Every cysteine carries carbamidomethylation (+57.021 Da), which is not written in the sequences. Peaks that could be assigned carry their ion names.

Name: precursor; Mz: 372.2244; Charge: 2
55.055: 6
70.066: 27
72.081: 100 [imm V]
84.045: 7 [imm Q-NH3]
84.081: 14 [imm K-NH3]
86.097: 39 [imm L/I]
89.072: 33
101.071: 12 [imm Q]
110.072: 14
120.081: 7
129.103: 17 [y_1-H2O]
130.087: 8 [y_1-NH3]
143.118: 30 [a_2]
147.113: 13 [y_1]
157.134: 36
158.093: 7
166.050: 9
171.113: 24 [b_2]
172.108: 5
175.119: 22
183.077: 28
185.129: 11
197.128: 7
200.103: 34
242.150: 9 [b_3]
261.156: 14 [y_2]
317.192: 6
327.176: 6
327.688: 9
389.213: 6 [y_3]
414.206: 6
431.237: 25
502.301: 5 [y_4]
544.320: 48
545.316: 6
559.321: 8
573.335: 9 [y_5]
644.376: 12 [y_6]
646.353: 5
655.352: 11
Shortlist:
1. VAAIQNK [98%]
Chemical formula: C32H58N10O10
Intensity explained: 46%
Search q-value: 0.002
Source protein: Beta-ureidopropionase (upb-1, Q19437)
Taxon: Caenorhabditis elegans
Neutral mass: 742.434 Da
Stretches of unproven order: none

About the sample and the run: Organisms in this study: Caenorhabditis elegans and Homo sapiens. Proteins were proteolysed with trypsin. Data were collected with HCD fragmentation on Q Exactive HF.